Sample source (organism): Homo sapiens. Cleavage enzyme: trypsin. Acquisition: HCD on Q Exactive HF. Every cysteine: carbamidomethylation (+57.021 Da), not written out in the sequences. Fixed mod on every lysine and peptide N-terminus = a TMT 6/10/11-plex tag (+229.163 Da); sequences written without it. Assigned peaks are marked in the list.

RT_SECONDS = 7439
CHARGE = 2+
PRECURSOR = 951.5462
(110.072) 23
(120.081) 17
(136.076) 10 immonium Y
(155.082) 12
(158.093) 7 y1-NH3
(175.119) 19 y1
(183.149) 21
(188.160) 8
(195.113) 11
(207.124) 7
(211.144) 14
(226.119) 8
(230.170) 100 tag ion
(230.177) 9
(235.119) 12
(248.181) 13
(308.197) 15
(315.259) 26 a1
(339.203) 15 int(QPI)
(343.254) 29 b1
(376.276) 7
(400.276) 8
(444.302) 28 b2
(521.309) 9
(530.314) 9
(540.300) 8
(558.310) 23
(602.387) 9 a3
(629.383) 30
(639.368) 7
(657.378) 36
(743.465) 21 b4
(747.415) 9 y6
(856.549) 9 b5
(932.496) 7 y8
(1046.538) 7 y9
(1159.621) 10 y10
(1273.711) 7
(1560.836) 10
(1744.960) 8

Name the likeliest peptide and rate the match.
- ITWLLNGQPIQYAR (0.99)

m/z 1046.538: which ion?
It is y9 at m/z 1046.538: the last 9 residues (NGQPIQYAR), charge 1+.

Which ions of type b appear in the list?
b1, b2, b4 and b5.